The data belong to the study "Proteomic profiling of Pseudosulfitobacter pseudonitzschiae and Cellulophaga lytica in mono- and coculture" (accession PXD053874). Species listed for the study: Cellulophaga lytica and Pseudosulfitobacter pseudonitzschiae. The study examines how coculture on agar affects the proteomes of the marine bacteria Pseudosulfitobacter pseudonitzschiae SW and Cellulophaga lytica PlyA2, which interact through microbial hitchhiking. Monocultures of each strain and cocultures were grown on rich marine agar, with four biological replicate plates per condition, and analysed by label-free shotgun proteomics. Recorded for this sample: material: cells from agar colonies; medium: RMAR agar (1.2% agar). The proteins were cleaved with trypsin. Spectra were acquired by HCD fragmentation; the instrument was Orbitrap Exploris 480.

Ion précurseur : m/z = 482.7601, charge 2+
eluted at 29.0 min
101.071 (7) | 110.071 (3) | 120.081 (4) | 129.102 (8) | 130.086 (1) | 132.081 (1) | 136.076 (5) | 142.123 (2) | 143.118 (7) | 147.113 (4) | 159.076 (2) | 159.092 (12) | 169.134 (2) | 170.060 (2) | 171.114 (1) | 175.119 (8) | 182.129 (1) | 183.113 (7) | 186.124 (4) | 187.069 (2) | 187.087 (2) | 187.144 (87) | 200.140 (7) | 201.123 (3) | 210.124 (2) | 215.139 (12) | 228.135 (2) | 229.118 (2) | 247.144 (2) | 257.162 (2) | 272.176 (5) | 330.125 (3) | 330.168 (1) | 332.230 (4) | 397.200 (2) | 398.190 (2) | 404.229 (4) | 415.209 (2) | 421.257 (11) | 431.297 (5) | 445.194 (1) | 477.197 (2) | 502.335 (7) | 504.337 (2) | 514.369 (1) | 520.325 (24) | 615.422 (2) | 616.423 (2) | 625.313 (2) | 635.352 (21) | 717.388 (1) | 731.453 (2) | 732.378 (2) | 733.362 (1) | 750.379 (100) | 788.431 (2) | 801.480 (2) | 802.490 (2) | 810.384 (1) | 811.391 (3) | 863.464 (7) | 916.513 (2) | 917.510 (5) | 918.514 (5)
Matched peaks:
mz,ion
120.081,immonium F
175.119,y_1+
187.144,a_2+
201.123,internal LD-CO
215.139,b_2+
229.118,internal LD
247.144,internal VF
257.162,y_2-NH3+
330.168,b_3+
404.229,y_3-NH3+
421.257,y_3+
445.194,b_4+
477.197,internal DDVF
520.325,y_4+
635.352,y_5+
750.379,y_6+
863.464,y_7+
Peptide matches: {"TLDDVFVR": 0.99}
Formula: C43H69N11O14
Theoretical neutral mass: 963.5025 Da
Precursor error: +3.2 ppm
Intensity explained: 66%
Bond coverage: 6 of 7
Source protein: Band 7 protein (Celly_1324, F0RHB0)
Measured neutral mass: 963.506 Da
Stretches of unproven order: F6-V7
Likely also present: QVWIDADLAVGKK, 3+, precursor 481.61. Ions: y_1+ 147.113, b_2+ 228.135, y_3+ 332.230, y_4+ 431.297, y_5+ 502.335, y_6+ 615.422, y_8+ 801.480, y_9+ 916.513